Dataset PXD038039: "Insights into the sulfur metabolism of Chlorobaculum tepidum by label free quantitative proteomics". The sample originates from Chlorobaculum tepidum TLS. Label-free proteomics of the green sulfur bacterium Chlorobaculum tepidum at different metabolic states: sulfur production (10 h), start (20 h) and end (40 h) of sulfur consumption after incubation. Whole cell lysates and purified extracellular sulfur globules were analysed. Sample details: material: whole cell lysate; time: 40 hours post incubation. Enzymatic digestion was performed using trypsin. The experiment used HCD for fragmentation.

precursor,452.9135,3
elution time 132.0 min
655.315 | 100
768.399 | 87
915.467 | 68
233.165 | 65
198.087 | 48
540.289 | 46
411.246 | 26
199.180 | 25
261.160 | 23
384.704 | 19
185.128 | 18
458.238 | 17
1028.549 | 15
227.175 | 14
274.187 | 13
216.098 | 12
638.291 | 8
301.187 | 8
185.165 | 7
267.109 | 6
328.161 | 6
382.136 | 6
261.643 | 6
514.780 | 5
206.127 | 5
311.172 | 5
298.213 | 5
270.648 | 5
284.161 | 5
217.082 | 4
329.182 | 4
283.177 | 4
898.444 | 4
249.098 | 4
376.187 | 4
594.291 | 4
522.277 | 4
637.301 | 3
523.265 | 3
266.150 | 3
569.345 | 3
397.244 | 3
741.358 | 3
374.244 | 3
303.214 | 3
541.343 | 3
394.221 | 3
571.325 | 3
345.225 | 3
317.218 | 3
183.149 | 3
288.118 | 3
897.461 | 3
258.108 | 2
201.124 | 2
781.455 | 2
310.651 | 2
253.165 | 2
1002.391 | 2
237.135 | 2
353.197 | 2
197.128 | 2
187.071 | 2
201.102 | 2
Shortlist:
#1 GSALLFLDEHVR (confidence 0.99)
Chemical formula: C61H97N17O18
Theoretical neutral mass: 1355.7197 Da
Precursor mass error: -0.8 ppm
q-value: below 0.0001
Protein: Branched-chain-amino-acid aminotransferase (ilvE, Q8KC21)
Organism: Chlorobaculum tepidum
Residues the ladder does not order: G1-A3, V11-R12
Peak labels: y2 = 274.187; y3 = 411.246; y3^2+ = 206.127; y4 = 540.289; y4^2+ = 270.648; y5 = 655.315; y5^2+ = 328.161; y6 = 768.399; y6^2+ = 384.704; y7 = 915.467; y7^2+ = 458.238; y8 = 1028.549; y8^2+ = 514.780; y9^2+ = 571.325; b3 = 216.098; b4 = 329.182; y3-17 = 394.221; y4-18 = 522.277; y4-17 = 523.265; y4-18^2+ = 261.643; y5-18 = 637.301; y5-17 = 638.291; y6-17^2+ = 376.187; y7-18 = 897.461; y7-17 = 898.444; b3-18 = 198.087; b4-18 = 311.172; a4 = 301.187; internal AL = 185.128; internal LL-28 = 199.180; internal LL = 227.175; internal LF-28 = 233.165; internal HV = 237.135; internal EH-18 = 249.098; internal LF = 261.160; internal EH = 267.109; internal ALL = 298.213; internal LLF = 374.244; internal DEH = 382.136